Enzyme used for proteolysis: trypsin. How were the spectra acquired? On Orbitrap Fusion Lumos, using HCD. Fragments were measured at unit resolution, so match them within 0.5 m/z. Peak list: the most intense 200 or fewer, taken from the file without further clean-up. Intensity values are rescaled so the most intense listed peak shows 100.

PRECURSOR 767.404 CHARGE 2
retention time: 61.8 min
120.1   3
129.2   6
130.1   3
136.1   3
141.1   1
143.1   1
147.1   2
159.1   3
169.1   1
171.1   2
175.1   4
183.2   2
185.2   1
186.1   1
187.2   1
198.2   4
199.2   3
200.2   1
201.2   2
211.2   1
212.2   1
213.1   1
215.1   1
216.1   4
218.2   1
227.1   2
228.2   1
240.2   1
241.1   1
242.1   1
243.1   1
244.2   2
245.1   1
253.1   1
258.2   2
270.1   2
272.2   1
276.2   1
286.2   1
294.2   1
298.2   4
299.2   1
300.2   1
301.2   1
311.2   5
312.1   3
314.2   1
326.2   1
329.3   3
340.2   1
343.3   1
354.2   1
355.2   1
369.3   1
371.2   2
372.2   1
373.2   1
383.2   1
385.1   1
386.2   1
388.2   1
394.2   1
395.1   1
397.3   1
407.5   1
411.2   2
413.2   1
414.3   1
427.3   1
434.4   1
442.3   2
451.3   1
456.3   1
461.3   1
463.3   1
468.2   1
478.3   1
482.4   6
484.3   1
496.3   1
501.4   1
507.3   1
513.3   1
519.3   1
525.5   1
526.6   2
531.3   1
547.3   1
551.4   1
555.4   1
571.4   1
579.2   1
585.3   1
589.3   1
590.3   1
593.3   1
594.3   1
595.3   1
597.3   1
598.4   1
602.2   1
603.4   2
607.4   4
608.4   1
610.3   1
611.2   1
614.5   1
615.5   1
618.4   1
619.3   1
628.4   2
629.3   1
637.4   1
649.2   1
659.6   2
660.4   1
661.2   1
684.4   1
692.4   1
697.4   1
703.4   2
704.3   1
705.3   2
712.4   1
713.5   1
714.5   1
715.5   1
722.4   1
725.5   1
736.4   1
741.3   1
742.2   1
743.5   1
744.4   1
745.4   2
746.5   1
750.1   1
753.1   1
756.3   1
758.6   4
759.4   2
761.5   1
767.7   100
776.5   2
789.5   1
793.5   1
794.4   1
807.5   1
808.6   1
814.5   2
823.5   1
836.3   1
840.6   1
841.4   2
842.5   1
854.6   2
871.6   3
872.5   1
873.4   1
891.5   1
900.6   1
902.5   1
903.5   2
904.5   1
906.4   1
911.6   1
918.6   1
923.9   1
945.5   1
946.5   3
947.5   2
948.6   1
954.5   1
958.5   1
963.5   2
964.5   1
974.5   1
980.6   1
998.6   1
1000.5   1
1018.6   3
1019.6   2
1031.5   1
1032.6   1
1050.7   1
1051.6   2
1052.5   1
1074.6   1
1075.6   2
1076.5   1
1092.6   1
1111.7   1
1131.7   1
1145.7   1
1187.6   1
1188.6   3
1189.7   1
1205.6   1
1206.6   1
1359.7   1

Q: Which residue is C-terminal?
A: Residue: arginine (R).

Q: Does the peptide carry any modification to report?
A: Yes, modified as follows: carbamidomethylation on the N-terminus.

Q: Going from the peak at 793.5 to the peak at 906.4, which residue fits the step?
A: Observed 112.9, residue mass 113.1, matched to leucine or isoleucine (L/I).

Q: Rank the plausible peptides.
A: [+57.0215]-ASILEGLADEFRR
Assignment confidence: 90%

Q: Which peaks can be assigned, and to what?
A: 120.1 Imm-F, 129.2 b1, 175.1 y1, 198.2 b2-H2O, 216.1 b2, 311.2 b3-H2O, 314.2 y2-NH3, 329.3 b3, 414.3 a4, 442.3 b4, 461.3 y3-NH3, 478.3 y3, 482.4 y8++, 571.4 b5, 589.3 y4-H2O, 603.4 y10++, 607.4 y4, 608.4 y4 isotope, 628.4 b6, 722.4 y5, 758.6 precursor-H2O++, 793.5 y6, 906.4 y7, 963.5 y8, 964.5 y8 isotope, 1092.6 y9, 1205.6 y10, 1206.6 y10 isotope, 1359.7 b12

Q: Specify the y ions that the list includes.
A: y1, y3, y4, y5, y6, y7, y8, y9 and y10.